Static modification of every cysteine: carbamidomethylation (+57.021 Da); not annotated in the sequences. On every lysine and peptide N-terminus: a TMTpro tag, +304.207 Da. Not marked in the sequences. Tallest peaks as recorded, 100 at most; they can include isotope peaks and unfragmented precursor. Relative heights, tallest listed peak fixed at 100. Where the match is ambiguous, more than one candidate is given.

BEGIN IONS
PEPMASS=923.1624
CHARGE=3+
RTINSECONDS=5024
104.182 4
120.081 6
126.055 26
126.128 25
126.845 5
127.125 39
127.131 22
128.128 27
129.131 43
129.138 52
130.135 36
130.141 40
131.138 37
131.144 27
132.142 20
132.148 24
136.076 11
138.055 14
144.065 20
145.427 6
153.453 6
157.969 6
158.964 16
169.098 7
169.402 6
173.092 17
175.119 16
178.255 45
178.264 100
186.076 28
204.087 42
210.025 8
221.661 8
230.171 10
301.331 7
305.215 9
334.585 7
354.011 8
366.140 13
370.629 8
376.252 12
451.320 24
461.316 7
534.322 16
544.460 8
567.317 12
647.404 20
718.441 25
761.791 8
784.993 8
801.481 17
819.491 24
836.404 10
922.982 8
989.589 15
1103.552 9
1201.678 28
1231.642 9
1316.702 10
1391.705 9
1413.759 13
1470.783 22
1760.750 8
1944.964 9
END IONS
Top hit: ASALATIGPPTELITSEVTAR with O-linked sugar of composition HexNAc1Hex1 (+365.132 Da) (unlocalised)
Certainty: good
Precursor neutral mass: 2766.465 Da
What each peak is: 129.138: reporter ion | 129.131: reporter ion | 204.087: HexNAc | 130.141: reporter ion | 127.125: reporter ion | 131.138: reporter ion | 130.135: reporter ion | 186.076: HexNAc-H2O | 1201.678: Y0^2+ | 128.128: reporter ion | 131.144: reporter ion | 126.128: reporter ion | 718.441: b5 | 132.148: reporter ion | 819.491: b6 | 127.131: reporter ion | 1470.783: y14 | 647.404: b4 | 132.142: reporter ion | 144.065: HexNAc fragment | 801.481: b6-18 | 173.092: internal AT | 175.119: y1 | 534.322: b3 | 989.589: b8 | 138.055: HexNAc fragment | 366.140: HexHexNAc | 1413.759: y13 | 376.252: b1 | 1316.702: y12 | 305.215: cleaved tag

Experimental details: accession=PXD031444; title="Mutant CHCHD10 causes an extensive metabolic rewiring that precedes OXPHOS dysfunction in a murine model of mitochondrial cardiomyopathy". The sample under study is from Mus musculus. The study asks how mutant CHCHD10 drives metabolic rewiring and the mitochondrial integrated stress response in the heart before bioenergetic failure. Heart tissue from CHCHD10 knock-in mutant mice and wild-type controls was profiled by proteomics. Experimental condition: material: heart. The proteins underwent trypsin digestion. The peptide ions were fragmented by HCD; the mass spectrometer was Orbitrap Fusion Lumos.